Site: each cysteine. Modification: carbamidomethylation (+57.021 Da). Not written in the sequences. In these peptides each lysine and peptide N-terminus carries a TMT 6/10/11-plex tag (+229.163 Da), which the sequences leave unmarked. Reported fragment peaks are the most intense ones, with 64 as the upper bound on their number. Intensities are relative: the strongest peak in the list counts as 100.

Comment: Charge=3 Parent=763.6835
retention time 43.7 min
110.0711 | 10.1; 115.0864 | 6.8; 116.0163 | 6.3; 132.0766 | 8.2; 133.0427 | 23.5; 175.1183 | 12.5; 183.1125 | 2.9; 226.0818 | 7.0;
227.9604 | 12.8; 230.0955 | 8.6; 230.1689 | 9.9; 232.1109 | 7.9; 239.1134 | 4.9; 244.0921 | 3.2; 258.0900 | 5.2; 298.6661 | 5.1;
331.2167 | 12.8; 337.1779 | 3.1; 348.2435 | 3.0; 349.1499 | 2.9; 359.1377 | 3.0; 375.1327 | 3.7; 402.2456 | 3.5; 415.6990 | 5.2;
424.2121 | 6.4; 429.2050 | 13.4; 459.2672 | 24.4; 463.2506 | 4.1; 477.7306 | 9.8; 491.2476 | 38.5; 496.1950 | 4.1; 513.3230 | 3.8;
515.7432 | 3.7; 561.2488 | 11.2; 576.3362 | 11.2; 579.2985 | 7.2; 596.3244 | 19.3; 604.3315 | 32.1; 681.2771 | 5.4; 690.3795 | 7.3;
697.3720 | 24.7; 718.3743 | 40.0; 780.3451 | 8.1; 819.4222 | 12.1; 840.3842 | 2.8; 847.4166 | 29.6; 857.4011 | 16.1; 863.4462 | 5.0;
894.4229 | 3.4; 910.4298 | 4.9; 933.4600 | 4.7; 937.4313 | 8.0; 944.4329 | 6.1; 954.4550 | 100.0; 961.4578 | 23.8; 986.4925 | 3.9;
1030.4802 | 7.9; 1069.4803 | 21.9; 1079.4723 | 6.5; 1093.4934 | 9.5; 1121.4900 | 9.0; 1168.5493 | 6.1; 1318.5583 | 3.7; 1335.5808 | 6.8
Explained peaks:
y1+ +R	175.1183
y3+ +QV	402.2456
y4+ +G	459.2672
y5+ +H	596.3244
y5++	298.6661
y6+ +T	697.3720
y7+ +C	857.4011
y7++	429.2050
y8+ +P	954.4550
y8++	477.7306
y9+ +D	1069.4803
y10+ +V	1168.5493
b1+ +T	331.2167
b2+ +C	491.2476
b3+ +L	604.3315
b4+ +N	718.3743
b5+ +E	847.4166
b6+ +N	961.4578
b7+ +C	1121.4900
b9+ +VD	1335.5808
y5-NH3+	579.2985
y8-NH3+	937.4313
b6-NH3+	944.4329
b9-NH3+	1318.5583
a2+	463.2506
a3+	576.3362
a4+	690.3795
a5+	819.4222
a6+	933.4600
a7+	1093.4934
internal-NE-H2O	226.0818
internal-PC-CO	230.0955
internal-TH	239.1134
internal-NE	244.0921
internal-PC	258.0900
internal-PCT	359.1377
internal-CVD	375.1327
internal-PCTH	496.1950
internal-PCTHGQ	681.2771
H immonium	110.0711
C(cam) immonium	133.0427
cleaved tag	230.1689
Candidates, best first:
1. TCLNENCVDPCTHGQVR | high, 99%
Mods: only the fixed ones
Molecular formula: C88[13C]4H150N29[15N]O32S3
Theoretical neutral mass: 2288.0299 Da
Precursor error: -0.5 ppm
Matched intensity: 83%
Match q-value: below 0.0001
Protein match: Dumpy, isoform Q (dpy, M9PB30)
Position in protein: 21333-21349
Protein's organism: Drosophila melanogaster
Neutral mass: 2288.029 Da
Order not fixed by the main ion series: Q15-V16

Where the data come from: Organism: Drosophila melanogaster. Conditions of this sample: material: embryos; time: 18-24 h after egg laying; extract: anti-HA immunoprecipitation; mixed conditions: BRWD3-HA IP and Oregon-R control IP, 3 replicates each. Protease for the digest: trypsin. The measurements used Orbitrap Fusion as the mass spectrometer and HCD for fragmentation.